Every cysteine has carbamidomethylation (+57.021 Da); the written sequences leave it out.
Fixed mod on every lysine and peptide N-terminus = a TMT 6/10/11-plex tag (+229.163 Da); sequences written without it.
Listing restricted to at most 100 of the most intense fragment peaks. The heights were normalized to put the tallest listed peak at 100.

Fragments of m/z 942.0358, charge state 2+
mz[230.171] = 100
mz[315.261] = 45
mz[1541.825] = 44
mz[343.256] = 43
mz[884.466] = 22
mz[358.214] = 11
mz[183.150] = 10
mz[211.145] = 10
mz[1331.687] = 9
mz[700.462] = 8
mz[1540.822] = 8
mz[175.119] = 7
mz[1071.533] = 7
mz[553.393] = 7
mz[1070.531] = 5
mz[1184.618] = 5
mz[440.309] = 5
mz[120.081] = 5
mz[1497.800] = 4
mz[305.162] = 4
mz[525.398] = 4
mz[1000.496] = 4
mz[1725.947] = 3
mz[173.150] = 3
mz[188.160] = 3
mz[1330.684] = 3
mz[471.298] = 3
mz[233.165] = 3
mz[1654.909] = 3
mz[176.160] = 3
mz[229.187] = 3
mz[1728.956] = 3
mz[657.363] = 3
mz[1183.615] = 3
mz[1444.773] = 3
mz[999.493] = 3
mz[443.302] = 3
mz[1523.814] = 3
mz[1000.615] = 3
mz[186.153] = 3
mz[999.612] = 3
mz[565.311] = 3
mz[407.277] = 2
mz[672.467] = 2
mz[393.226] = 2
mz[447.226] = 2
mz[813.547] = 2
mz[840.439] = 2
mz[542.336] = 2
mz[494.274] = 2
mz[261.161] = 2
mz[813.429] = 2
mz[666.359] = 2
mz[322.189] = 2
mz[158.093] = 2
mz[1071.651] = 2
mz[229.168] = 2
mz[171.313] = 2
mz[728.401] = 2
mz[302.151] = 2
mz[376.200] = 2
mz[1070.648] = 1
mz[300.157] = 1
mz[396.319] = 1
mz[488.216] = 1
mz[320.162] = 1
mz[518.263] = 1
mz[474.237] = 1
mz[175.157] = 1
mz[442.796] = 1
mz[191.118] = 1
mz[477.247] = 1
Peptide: LPIFIADAFTATAFR
Estimated probability: 0.99
Mods: only the fixed ones | Chemical formula: C88[13C]4H140N19[15N]O22 | Precursor error: +0.8 ppm | Matched intensity: 76% | Bonds covered: 14 of 14 | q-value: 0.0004 | Stretches of unproven order: none
Marked peaks:
120.081: immonium F
158.093: y(1)-NH3
175.119: y(1)
183.150: int. PI-CO
211.145: int. PI
230.171: whole tag
233.165: int. IF-CO
261.161: int. IF
300.157: int. IAD
302.151: int. AFT-H2O
305.162: y(2)-NH3
315.261: a(1)
320.162: int. AFT
322.189: y(2)
343.256: b(1)
358.214: int. PIF
376.200: y(3)-NH3
393.226: y(3)
440.309: b(2)
447.226: int. FIAD
471.298: int. PIFI
477.247: y(4)-NH3
494.274: y(4)
525.398: a(3)
542.336: int. PIFIA
553.393: b(3)
565.311: y(5)
657.363: int. PIFIAD
666.359: y(6)
672.467: a(4)
700.462: b(4)
813.429: y(7)
813.547: b(5)
884.466: y(8)
999.493: y(9)
999.612: b(7)
1000.496: y(9) iso1
1000.615: b(7) iso1
1070.531: y(10)
1070.648: b(8)
1071.533: y(10) iso1
1071.651: b(8) iso1
1183.615: y(11)
1330.684: y(12)
1540.822: y(14)

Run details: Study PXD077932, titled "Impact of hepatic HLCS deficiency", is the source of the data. Sample: Mus musculus. The protein sample was treated with trypsin for digestion. Instrument and fragmentation method: Orbitrap Fusion Lumos, HCD.